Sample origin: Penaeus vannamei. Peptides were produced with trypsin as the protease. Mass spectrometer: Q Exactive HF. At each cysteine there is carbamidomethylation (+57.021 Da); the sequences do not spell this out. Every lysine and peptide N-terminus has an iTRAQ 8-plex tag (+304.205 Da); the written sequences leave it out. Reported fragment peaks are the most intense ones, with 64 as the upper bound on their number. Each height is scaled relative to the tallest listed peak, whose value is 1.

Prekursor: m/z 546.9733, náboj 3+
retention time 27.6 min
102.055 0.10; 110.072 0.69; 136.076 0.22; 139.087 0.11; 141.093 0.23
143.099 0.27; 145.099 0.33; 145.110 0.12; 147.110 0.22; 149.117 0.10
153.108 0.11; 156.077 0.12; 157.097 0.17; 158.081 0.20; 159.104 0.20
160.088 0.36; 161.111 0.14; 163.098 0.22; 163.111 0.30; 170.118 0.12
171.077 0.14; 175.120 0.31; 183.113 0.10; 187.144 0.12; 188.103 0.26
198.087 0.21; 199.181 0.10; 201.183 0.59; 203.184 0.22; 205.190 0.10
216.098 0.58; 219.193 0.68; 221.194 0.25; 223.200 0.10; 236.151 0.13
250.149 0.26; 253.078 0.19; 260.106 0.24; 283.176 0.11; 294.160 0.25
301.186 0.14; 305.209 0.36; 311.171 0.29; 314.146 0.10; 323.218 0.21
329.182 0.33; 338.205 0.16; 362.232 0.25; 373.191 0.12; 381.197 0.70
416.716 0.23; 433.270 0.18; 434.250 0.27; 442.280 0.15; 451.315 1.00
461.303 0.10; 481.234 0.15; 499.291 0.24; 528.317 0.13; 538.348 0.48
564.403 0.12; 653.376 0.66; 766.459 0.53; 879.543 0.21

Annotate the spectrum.
102.055 = immonium E | 110.072 = immonium H | 250.149 = b2^2 | 305.209 = cleaved tag | 362.232 = b1 | 381.197 = b4^2 | 416.716 = b5^2 | 451.315 = y1 | 481.234 = b6^2 | 499.291 = b2 | 564.403 = y2

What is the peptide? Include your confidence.
1. GHFDAENIK	confident

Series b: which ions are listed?
b1, b2, b4, b5 and b6.

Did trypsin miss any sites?
There are none.

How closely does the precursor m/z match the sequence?
From the calculated m/z, 546.9735, an error of -0.4 ppm follows.

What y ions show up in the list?
y1 and y2.